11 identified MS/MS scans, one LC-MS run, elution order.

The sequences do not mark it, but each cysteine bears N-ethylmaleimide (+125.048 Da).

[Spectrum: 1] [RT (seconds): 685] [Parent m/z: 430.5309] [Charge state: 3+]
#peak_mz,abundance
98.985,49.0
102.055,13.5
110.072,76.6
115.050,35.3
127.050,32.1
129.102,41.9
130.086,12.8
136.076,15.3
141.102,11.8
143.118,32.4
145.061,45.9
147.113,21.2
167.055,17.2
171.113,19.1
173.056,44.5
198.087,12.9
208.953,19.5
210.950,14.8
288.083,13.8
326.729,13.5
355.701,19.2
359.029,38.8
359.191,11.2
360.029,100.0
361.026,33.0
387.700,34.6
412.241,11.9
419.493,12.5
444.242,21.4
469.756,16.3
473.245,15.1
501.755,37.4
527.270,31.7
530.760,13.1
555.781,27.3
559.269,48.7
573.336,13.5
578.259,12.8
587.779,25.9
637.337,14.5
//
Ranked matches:
1. DGDDLHM(+15.99)TK(+114.04)K | 98%
Modifications: oxidation on M7 and a diglycine remnant of ubiquitin on K9 | Calculated monoisotopic mass: 1288.5718 Da | Matched intensity: 52% | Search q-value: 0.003 | Observed mass: 1288.571 Da
Fragment assignments: 110.072 = imm H, 129.102 = y1-H2O, 130.086 = y1-NH3, 145.061 = a2, 147.113 = y1, 173.056 = b2, 288.083 = b3, 355.701 = y5-CH4SO++, 387.700 = y5++, 412.241 = y6-CH4SO++, 444.242 = y6++, 469.756 = y7-CH4SO++, 501.755 = y7++, 527.270 = y8-CH4SO++, 555.781 = y9-CH4SO++, 559.269 = y8++, 573.336 = y4-CH4SO, 587.779 = y9++, 637.337 = y4

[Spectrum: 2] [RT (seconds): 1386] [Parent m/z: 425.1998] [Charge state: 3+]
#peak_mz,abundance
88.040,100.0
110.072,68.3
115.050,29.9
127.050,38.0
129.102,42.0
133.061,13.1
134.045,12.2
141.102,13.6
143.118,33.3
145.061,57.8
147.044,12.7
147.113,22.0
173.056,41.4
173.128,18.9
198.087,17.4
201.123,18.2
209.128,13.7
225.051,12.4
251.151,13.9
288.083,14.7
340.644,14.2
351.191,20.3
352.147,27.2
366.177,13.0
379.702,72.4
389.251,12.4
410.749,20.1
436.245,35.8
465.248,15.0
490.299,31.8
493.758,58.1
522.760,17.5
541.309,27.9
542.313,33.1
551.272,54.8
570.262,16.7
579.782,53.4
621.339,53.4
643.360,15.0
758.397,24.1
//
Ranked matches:
1. DGDDLHMTK(+114.04)K | 95%
Modifications: a diglycine remnant of ubiquitin on K9 | Calculated monoisotopic mass: 1272.5768 Da | Matched intensity: 64% | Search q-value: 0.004 | Observed mass: 1272.578 Da
Fragment assignments: 88.040 = a1, 110.072 = imm H, 129.102 = y1-H2O, 145.061 = a2, 147.113 = y1, 173.056 = b2, 251.151 = int(LH), 288.083 = b3, 366.177 = int(DLH), 379.702 = y5++, 389.251 = y2, 436.245 = y6++, 490.299 = y3, 493.758 = y7++, 551.272 = y8++, 579.782 = y9++, 621.339 = y4, 758.397 = y5

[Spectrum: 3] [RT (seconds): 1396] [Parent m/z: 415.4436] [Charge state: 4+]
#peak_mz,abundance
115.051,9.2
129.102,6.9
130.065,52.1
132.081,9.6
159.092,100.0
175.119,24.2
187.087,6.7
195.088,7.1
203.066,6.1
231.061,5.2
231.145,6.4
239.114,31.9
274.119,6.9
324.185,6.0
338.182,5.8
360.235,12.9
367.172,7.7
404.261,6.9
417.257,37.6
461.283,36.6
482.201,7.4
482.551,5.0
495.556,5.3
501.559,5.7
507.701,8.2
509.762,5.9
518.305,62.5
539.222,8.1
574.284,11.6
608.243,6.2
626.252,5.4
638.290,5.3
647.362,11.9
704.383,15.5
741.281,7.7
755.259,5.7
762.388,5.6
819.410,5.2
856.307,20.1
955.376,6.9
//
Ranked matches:
1. VTHQDGSDDWTK(+114.04)R | 98%
Modifications: a diglycine remnant of ubiquitin on K12 | Calculated monoisotopic mass: 1657.7445 Da | Matched intensity: 54% | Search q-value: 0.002 | Observed mass: 1657.745 Da
Fragment assignments: 159.092 = imm W, 175.119 = y1, 203.066 = int(SD), 231.061 = int(DD), 239.114 = int(TH), 338.182 = b3, 367.172 = int(THQ), 417.257 = y2, 482.201 = int(THQD), 495.556 = b12+++, 518.305 = y3, 638.290 = b6, 704.383 = y4, 819.410 = y5, 955.376 = b9

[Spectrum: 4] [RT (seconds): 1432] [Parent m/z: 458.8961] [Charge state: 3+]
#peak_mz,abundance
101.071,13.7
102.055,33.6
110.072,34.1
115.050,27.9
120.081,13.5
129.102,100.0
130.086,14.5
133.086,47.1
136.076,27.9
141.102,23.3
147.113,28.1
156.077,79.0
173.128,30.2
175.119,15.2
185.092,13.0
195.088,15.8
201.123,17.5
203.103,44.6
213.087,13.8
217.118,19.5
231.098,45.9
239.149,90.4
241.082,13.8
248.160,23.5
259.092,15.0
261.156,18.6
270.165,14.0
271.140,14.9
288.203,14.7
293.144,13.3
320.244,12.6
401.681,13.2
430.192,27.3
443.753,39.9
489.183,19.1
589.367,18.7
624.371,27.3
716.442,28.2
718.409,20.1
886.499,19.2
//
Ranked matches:
1. TEEEPAEK(+114.04)VTK | 95%
Modifications: a diglycine remnant of ubiquitin on K8 | Calculated monoisotopic mass: 1373.6674 Da | Matched intensity: 38% | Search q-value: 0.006 | Observed mass: 1373.666 Da
Fragment assignments: 102.055 = imm E, 129.102 = y1-H2O, 130.086 = y1-NH3, 147.113 = y1, 203.103 = a2, 213.087 = b2-H2O, 231.098 = b2, 248.160 = y2, 443.753 = y7++, 489.183 = b4, 589.367 = y4, 718.409 = y5, 886.499 = y7

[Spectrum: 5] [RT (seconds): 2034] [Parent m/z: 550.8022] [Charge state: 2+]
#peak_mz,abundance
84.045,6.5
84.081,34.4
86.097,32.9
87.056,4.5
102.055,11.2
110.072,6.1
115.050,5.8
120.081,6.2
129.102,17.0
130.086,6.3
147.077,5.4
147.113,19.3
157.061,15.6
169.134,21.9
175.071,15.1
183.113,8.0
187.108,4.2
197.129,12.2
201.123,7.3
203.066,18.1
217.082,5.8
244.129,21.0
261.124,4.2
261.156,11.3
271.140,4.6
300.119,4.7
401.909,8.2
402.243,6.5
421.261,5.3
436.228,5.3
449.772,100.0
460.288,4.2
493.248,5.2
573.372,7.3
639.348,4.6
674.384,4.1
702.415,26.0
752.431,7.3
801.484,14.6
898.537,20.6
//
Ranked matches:
1. SDPVEK(+114.04)ALK | 85%
Modifications: a diglycine remnant of ubiquitin on K6 | Calculated monoisotopic mass: 1099.5873 Da | Matched intensity: 72% | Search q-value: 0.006 | Observed mass: 1099.590 Da
Fragment assignments: 84.045 = imm E-H2O, 84.081 = imm K-NH3, 86.097 = imm L/I, 102.055 = imm E, 129.102 = y1-H2O, 130.086 = y1-NH3, 147.113 = y1, 169.134 = int(PV-CO), 175.071 = a2, 197.129 = int(PV), 203.066 = b2, 300.119 = b3, 449.772 = y7++, 573.372 = y4, 639.348 = int(PVEK(+114.04)A), 702.415 = y5, 752.431 = int(PVEK(+114.04)AL), 801.484 = y6, 898.537 = y7

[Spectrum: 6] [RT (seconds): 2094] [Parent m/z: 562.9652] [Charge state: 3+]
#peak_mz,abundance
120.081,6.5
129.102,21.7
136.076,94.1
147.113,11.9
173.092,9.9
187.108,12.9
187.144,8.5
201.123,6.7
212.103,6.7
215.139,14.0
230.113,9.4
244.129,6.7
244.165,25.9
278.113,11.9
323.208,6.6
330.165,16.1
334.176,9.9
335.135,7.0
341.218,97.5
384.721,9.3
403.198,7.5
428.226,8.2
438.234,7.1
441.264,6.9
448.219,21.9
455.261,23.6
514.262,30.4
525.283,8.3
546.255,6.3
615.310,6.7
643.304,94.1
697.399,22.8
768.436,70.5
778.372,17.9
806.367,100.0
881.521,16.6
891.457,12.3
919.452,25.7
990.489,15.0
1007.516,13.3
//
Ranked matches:
1. RLEDEYIAK(+114.04)NPPK | 99%
Modifications: a diglycine remnant of ubiquitin on K9 | Calculated monoisotopic mass: 1685.8737 Da | Matched intensity: 81% | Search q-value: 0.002 | Observed mass: 1685.874 Da
Fragment assignments: 129.102 = y1-H2O, 136.076 = imm Y, 147.113 = y1, 212.103 = int(NP), 244.165 = y2, 323.208 = y3-H2O, 341.218 = y3, 384.721 = y6++, 428.226 = int(AK(+114.04)N), 438.234 = y4-NH3, 441.264 = y7++, 455.261 = y4, 514.262 = b4, 615.310 = a5, 643.304 = b5, 697.399 = y5, 768.436 = y6, 778.372 = a6, 806.367 = b6, 881.521 = y7, 891.457 = a7, 919.452 = b7, 990.489 = b8

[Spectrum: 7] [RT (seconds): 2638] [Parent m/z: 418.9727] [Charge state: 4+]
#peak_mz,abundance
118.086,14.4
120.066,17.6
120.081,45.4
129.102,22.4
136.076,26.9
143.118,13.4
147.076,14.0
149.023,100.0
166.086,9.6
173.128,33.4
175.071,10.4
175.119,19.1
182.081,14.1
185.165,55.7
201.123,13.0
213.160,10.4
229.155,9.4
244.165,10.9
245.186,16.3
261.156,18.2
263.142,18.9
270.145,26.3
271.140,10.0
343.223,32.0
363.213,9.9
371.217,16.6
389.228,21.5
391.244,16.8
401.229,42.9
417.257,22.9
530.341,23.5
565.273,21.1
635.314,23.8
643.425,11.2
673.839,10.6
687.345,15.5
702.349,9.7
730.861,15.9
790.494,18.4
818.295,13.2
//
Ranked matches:
1. LVSSDDHEFIIK(+114.04)R | 95%
Modifications: a diglycine remnant of ubiquitin on K12 | Calculated monoisotopic mass: 1671.8580 Da | Matched intensity: 31% | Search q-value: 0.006 | Observed mass: 1671.862 Da
Fragment assignments: 120.081 = imm F, 175.119 = y1, 185.165 = a2, 213.160 = b2, 417.257 = y2, 530.341 = y3, 635.314 = y9-NH3++, 643.425 = y4, 687.345 = y10++, 730.861 = y11++, 790.494 = y5

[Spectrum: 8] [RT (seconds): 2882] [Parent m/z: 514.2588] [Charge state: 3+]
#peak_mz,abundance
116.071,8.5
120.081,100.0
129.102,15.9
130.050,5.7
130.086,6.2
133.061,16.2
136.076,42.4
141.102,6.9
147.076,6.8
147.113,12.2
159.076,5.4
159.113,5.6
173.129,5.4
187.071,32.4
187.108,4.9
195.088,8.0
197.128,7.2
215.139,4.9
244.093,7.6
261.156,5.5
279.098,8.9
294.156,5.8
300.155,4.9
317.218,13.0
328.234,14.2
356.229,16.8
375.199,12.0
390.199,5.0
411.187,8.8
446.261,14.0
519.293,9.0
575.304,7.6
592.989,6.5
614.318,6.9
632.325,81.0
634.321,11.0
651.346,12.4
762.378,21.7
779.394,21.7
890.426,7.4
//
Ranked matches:
1. K(+114.04)IYDQFGEEGLK | 99%
Modifications: a diglycine remnant of ubiquitin on K1 | Calculated monoisotopic mass: 1539.7569 Da | Matched intensity: 79% | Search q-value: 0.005 | Observed mass: 1539.755 Da
Fragment assignments: 120.081 = imm F, 129.102 = y1-H2O, 130.086 = y1-NH3, 136.076 = imm Y, 147.113 = y1, 159.076 = int(GE-CO), 159.113 = y3++, 187.071 = int(GE), 244.093 = int(DQ), 279.098 = int(YD), 300.155 = int(EGL), 317.218 = y3, 328.234 = a2, 356.229 = b2, 390.199 = y7++, 446.261 = y4, 519.293 = b3, 575.304 = y5, 614.318 = y6-H2O, 632.325 = y6, 634.321 = b4, 762.378 = b5, 779.394 = y7, 890.426 = y8-NH3

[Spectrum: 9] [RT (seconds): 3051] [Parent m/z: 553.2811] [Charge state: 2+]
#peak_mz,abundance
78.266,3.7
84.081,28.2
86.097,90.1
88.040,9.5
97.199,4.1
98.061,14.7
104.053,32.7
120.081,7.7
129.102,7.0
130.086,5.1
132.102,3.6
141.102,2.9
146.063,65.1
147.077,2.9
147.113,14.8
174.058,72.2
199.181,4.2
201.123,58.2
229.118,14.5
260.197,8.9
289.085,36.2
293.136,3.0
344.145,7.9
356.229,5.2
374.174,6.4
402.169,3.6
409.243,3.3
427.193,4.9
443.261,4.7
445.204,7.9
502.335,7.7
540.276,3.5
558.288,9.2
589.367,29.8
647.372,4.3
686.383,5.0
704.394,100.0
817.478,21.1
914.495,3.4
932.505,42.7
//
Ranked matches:
1. (+42.01)-MDIDSK(+114.04)IK | 98%
Modifications: acetylation on the N-terminus and a diglycine remnant of ubiquitin on K6 | Calculated monoisotopic mass: 1104.5485 Da | Matched intensity: 93% | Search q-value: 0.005 | Observed mass: 1104.548 Da
Fragment assignments: 84.081 = imm K-NH3, 86.097 = imm L/I, 88.040 = imm D, 104.053 = imm M, 129.102 = y1-H2O, 130.086 = y1-NH3, 146.063 = a1, 147.113 = y1, 174.058 = b1, 201.123 = int(DI-CO), 229.118 = int(DI), 260.197 = y2, 289.085 = b2, 344.145 = int(DID), 356.229 = int(K(+114.04)I), 374.174 = a3, 402.169 = b3, 409.243 = y6++, 427.193 = int(DSK(+114.04)-H2O), 443.261 = int(SK(+114.04)I), 445.204 = int(DSK(+114.04)), 502.335 = y3, 558.288 = int(IDSK(+114.04)), 589.367 = y4, 686.383 = y5-H2O, 704.394 = y5, 817.478 = y6, 914.495 = y7-H2O, 932.505 = y7

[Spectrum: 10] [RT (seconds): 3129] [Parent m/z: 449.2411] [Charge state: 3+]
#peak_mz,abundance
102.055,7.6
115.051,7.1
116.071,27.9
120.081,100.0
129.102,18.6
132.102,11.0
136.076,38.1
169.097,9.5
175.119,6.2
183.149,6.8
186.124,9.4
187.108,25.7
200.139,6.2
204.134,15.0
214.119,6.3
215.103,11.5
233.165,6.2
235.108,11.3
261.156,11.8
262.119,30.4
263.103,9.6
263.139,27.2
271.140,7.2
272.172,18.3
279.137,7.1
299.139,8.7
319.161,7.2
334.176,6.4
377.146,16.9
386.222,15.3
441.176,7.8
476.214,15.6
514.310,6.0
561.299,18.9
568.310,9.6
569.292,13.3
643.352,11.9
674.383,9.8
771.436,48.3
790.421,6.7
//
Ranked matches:
1. VDFNVPLK(+114.04)DGK | 98%
Modifications: a diglycine remnant of ubiquitin on K8 | Calculated monoisotopic mass: 1344.7038 Da | Matched intensity: 60% | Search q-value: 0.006 | Observed mass: 1344.701 Da
Fragment assignments: 120.081 = imm F, 129.102 = y1-H2O, 186.124 = y2-H2O, 187.108 = a2, 204.134 = y2, 214.119 = int(NV), 215.103 = b2, 235.108 = int(DF-CO), 262.119 = int(FN), 263.103 = int(DF), 319.161 = y3, 334.176 = a3, 377.146 = int(DFN), 386.222 = y6++, 476.214 = b4, 561.299 = y4, 568.310 = int(PLK(+114.04)D), 674.383 = y5, 771.436 = y6

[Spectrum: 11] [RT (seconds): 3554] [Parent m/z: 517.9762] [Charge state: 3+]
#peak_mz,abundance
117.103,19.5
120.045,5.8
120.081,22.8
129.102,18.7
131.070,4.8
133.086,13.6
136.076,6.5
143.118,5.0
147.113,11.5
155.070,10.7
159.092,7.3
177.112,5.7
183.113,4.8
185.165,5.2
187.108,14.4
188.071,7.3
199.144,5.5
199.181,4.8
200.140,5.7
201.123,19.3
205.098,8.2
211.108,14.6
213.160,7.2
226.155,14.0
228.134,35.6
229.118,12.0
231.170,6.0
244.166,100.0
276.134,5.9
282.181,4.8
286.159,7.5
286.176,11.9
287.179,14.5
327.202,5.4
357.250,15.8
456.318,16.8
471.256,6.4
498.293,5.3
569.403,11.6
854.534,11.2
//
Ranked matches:
1. VQVEK(+114.04)GDLIVIPK | 99%
Modifications: a diglycine remnant of ubiquitin on K5 | Calculated monoisotopic mass: 1550.9032 Da | Matched intensity: 61% | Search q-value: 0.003 | Observed mass: 1550.907 Da
Fragment assignments: 129.102 = y1-H2O, 147.113 = y1, 185.165 = int(IV-CO), 200.140 = a2, 201.123 = int(VE-CO), 211.108 = b2-NH3, 213.160 = int(IV), 226.155 = y2-H2O, 228.134 = b2, 229.118 = int(VE), 244.166 = y2, 327.202 = b3, 357.250 = y3, 456.318 = y4, 471.256 = int(VEK(+114.04)), 569.403 = y5, 854.534 = y8

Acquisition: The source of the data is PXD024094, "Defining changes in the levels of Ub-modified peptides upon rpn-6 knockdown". The sample derives from Caenorhabditis elegans. Study of how proteasome loss changes ubiquitinated peptides in young adult Caenorhabditis elegans. Day-5 adult worms were fed control vector RNAi or rpn-6 RNAi, and diGly-modified peptides were enriched and quantified label-free. Sample details: material: whole worms; genotype: wild type; time: day 5 of adulthood; extract: diGly (K-ε-GG) peptide enrichment; treatment: rpn-6 RNAi. Proteolysis: trypsin. MS instrument: Q Exactive HF | fragmentation: HCD.